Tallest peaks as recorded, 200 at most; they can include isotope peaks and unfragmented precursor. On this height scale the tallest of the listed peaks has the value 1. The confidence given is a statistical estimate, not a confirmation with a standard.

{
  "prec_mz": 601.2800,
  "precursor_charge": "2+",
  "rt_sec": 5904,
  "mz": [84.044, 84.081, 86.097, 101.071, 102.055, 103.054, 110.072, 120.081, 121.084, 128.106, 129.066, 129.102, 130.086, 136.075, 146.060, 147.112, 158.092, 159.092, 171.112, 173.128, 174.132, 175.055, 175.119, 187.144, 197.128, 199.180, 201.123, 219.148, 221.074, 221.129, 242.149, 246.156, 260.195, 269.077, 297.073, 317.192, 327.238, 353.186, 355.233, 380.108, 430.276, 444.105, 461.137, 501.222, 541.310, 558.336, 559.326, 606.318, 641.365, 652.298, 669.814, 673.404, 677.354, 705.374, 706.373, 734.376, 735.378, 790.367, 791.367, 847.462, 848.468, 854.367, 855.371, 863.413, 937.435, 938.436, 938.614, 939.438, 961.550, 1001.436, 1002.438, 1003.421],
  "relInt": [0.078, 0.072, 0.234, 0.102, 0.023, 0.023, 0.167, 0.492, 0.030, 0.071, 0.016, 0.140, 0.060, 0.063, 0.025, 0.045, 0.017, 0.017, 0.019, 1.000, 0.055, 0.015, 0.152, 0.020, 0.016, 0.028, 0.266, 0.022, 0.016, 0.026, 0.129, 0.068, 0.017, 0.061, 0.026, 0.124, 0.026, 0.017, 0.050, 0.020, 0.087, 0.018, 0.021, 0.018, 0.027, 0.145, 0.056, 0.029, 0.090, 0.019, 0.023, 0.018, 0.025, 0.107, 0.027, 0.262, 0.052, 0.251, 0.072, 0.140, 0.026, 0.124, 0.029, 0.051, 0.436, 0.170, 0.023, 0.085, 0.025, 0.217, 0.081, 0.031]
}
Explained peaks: 84.044 is immonium Q-NH3, 86.097 is immonium L/I, 101.071 is immonium Q, 120.081 is immonium F, 121.084 is immonium F M+1, 158.092 is y1-NH3, 173.128 is a2, 174.132 is a2 M+1, 175.119 is y1, 201.123 is b2, 242.149 is int. QL, 246.156 is y2, 269.077 is int. FC(+45.99)-CO, 297.073 is int. FC(+45.99), 317.192 is y3, 353.186 is y6++, 430.276 is y4, 444.105 is int. FC(+45.99)M(+15.99), 501.222 is y8++, 541.310 is y5-NH3, 558.336 is y5, 705.374 is y6, 706.373 is y6 M+1, 790.367 is y7-CH4SO, 791.367 is y7-CH4SO M+1, 854.367 is y7, 855.371 is y7 M+1, 937.435 is y8-CH4SO, 938.436 is y8-CH4SO M+1, 939.438 is y8-CH4SO M+2, 1001.436 is y8, 1002.438 is y8 M+1
Rank 1: TVFC(+45.99)M(+15.99)QLAAR [confident, 99%]
Formula: C50H84N14O14S3 | Theoretical neutral mass: 1200.5454 Da | Stretches of unproven order: T1-V2

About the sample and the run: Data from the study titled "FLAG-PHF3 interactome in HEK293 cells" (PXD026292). This one is from Homo sapiens. Sample conditions: strain: HEK293T; material: cells (anti-FLAG immunoprecipitate); time: 48 h after transfection; extract: glycine eluate, trypsin digest. Enzyme: trypsin. Which instrument and fragmentation? Q Exactive and HCD.